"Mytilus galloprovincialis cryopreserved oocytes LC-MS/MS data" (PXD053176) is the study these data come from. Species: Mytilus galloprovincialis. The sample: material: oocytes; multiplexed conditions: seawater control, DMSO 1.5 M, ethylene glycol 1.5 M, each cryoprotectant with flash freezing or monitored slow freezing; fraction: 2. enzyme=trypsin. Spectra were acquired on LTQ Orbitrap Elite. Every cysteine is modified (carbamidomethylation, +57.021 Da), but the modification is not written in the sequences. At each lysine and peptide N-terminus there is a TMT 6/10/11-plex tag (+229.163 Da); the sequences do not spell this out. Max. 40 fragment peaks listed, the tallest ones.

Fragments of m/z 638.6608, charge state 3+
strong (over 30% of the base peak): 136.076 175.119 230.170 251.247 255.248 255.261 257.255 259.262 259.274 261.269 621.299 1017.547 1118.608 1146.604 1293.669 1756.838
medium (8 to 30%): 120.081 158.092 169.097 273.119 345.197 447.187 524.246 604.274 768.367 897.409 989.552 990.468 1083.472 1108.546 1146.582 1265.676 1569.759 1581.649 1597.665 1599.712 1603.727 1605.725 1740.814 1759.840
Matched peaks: 120.081 immonium F, 136.076 immonium Y, 158.092 y1-NH3+, 175.119 y1+, 230.170 intact tag, 273.119 y2-NH3+, 345.197 b1+, 447.187 PAYD internal, 524.246 y4+, 604.274 y5-NH3+, 621.299 y5+, 768.367 y6+, 897.409 y7+, 1083.472 y9+, 1118.608 a6+, 1146.604 b6+, 1265.676 a7+, 1293.669 b7+, 1569.759 y11+
Potential peptides:
#1 DKEGEEFPAYDR | 99%
Molecular formula: C79[13C]8H130N18[15N]2O28
Theoretical neutral mass: 1912.9573 Da
Explained intensity: 41%
Backbone bonds with an ion: 7 of 11
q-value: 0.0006
Residues whose order the peaks leave open: K2-E3, G4-E5, A9-D11